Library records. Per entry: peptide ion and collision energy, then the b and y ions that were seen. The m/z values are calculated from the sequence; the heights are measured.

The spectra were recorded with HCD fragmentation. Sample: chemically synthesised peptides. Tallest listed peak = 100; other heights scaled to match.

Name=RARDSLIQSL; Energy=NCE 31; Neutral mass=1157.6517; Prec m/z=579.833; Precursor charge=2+
Peak	m/z	Relative	Annotation
1	132.102	30	y1
2	219.134	53	y2
3	347.193	29	y3
4	350.198	24	b6(2+)
5	406.741	62	b7(2+)
6	460.277	13	y4
7	470.770	100	b8(2+)
8	499.274	69	b4
9	514.286	46	b9(2+)
10	812.474	17	b7

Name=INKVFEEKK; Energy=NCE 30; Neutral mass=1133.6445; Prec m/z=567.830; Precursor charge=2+
Peak	m/z	Relative	Annotation
1	147.113	42	y1
2	228.134	39	b2
3	275.208	44	y2
4	356.229	20	b3
5	404.250	12	y3
6	454.266	43	y7(2+)
7	455.298	33	b4
8	494.777	9	b8(2+)
9	511.287	76	y8(2+)
10	533.293	12	y4
11	602.366	8	b5
12	680.361	81	y5
13	731.409	7	b6
14	779.430	100	y6
15	907.525	70	y7
16	988.546	10	b8
17	1021.568	18	y8

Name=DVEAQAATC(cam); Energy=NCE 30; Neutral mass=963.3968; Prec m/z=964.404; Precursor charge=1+
Peak	m/z	Relative	Annotation
1	179.048	40	y1
2	215.103	73	b2
3	280.096	56	y2
4	344.145	100	b3
5	351.133	15	y3
6	415.182	95	b4
7	543.241	30	b5
8	550.229	13	y5
9	614.278	95	b6
10	685.315	14	b7

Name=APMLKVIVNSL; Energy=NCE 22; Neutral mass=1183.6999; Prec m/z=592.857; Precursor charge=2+
Peak	m/z	Relative	Annotation
1	132.102	18	y1
2	169.097	30	b2
3	219.134	84	y2
4	300.138	16	b3
5	333.177	61	y3
6	413.222	23	b4
7	426.772	4	b8(2+)
8	432.245	42	y4
9	483.794	25	b9(2+)
10	508.812	11	y9(2+)
11	527.310	96	b10(2+)
12	541.317	14	b5
13	545.329	18	y5
14	557.339	100	y10(2+)
15	640.385	26	b6
16	644.398	9	y6
17	753.469	75	b7
18	772.493	28	y7
19	852.538	93	b8
20	885.577	30	y8
21	966.581	63	b9
22	1016.617	46	y9
23	1053.613	21	b10
24	1113.670	4	y10

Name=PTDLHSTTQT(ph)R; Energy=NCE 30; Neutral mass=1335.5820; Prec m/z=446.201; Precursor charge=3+
Peak	m/z	Relative	Annotation
1	175.119	49	y1
2	199.108	18	b2
3	282.642	100	b5(2+)
4	314.135	86	b3
5	326.158	61	b6(2+)
6	427.219	54	b4
7	455.693	12	y7(2+)
8	564.278	24	b5
9	585.239	11	y4
10	620.272	20	y10(2+)
11	686.287	15	y5
12	773.319	36	y6

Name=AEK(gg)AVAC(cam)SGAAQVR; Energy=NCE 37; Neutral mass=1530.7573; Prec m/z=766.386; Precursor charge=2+
Peak	m/z	Relative	Annotation
1	175.119	12	y1
2	201.087	2	b2
3	274.187	4	y2
4	402.246	4	y3
5	443.225	24	b3
6	473.283	5	y4
7	514.262	12	b4
8	544.320	3	y5
9	601.342	11	y6
10	613.330	5	b5
11	666.346	1	y12(2+)
12	684.367	1	b6
13	688.374	20	y7
14	848.404	44	y8
15	919.441	100	y9
16	1018.510	62	y10
17	1089.547	62	y11
18	1331.685	3	y12

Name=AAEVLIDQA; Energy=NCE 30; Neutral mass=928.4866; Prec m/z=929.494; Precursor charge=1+
Peak	m/z	Relative	Annotation
1	143.081	16	b2
2	218.114	10	y2
3	272.124	70	b3
4	333.140	12	y3
5	371.193	100	b4
6	446.225	5	y4
7	484.277	91	b5
8	559.309	7	y5
9	597.361	15	b6
10	712.388	5	b7
11	858.457	5	y8

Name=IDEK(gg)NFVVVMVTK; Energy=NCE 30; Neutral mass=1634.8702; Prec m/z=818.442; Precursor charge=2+
Peak	m/z	Relative	Annotation
1	147.113	26	y1
2	229.118	18	b2
3	248.160	66	y2
4	347.229	19	y3
5	478.269	72	y4
6	577.338	48	y5
7	600.299	11	b4
8	639.866	15	y10(2+)
9	676.406	53	y6
10	704.387	22	y11(2+)
11	761.900	34	y12(2+)
12	775.475	54	y7
13	861.410	14	b6
14	922.543	43	y8
15	960.479	17	b7
16	1036.586	100	y9
17	1059.547	22	b8

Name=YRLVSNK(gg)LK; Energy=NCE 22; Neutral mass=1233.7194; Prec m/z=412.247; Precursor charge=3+
Peak	m/z	Relative	Annotation
1	147.113	37	y1
2	217.132	3	b3(2+)
3	251.671	6	y3(2+)
4	260.197	91	y2
5	266.666	12	b4(2+)
6	308.692	9	y4(2+)
7	310.182	28	b5(2+)
8	320.172	17	b2
9	352.208	27	y5(2+)
10	401.743	2	y6(2+)
11	433.256	100	b3
12	488.272	62	b7(2+)
13	502.335	56	y3
14	532.324	92	b4
15	536.335	9	y8(2+)
16	544.814	14	b8(2+)
17	616.378	56	y4
18	619.356	33	b5
19	703.410	79	y5
20	733.399	15	b6
21	975.537	2	b7